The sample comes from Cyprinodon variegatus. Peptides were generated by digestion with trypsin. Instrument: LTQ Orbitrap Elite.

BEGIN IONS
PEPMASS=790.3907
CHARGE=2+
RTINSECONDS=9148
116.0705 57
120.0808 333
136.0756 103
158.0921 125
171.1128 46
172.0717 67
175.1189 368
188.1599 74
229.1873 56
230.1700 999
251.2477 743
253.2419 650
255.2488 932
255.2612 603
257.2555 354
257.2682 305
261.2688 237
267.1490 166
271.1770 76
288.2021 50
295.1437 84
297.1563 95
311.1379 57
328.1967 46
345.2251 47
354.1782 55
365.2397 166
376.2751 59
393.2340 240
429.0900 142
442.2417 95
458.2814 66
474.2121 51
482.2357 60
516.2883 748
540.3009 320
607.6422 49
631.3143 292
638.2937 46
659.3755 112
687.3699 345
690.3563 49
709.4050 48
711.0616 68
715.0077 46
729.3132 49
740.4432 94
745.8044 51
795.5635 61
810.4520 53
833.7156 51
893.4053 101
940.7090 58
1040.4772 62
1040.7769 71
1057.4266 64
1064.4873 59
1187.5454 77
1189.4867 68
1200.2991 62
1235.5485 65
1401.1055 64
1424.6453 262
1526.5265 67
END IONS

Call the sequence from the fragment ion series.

The precursor at m/z 790.3907 with charge 2+ has a neutral mass of 1578.767 Da.

The y ladder begins at 19.018 (water plus a proton) and is read from the C-terminus:
y1 175.1189: +156.1011 = R
y2 288.2021: +113.0832 = L/I
y3 345.2251: +57.0230 = G
y5 516.2883: +171.0632 = a gap that could be G + N
y6 631.3143: +115.0260 = D
y8 893.4053: +262.0910 = a gap that could be D + F, or M + M
y9 1040.4772: +147.0719 = F
y10 1187.5454: +147.0682 = F
How far from the last y ion to MH+? 392.23 = Y with the terminal +229.16

Reading from the N-terminal end, the b series starts at a proton (1.007):
b1 393.2340: +392.2267 = Y with the terminal +229.16
b2 540.3009: +147.0669 = F
b3 687.3699: +147.0690 = F
b? 1064.4873: +377.1174 = residues not identified by this step
b? 1235.5485: +171.0612 = a gap that could be G + N
Spacing between the final b ion and MH+ minus water: 326.22 = residues not identified by this step

Combined: [TMT6plex]-YFF[gap 262.0910]D[gap 171.0612]GLR. These steps give only the mass of each gap. L stands for leucine or isoleucine, which have the same mass.

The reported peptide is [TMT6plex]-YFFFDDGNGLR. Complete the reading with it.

FD accounts for the 262.0910 gap (calc. 262.095).
GN accounts for the 171.0612 gap (calc. 171.064).
Peptide mass: 1578.767 Da (calculated).

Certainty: very strong, 99%
Fragment ions: 175.12 y1, 288.20 y2, 345.23 y3, 516.29 y5, 631.31 y6, 893.41 y8, 1040.48 y9, 1187.55 y10, 393.23 b1, 540.30 b2, 687.37 b3, 1064.49 b6, 1235.55 b8, 158.09 y1-NH3, 271.18 y2-NH3, 328.20 y3-NH3, 442.24 y4-NH3, 729.31 y7-NH3, 365.24 a1, 659.38 a3, 120.08 F immonium, 136.08 Y immonium, 230.17 intact tag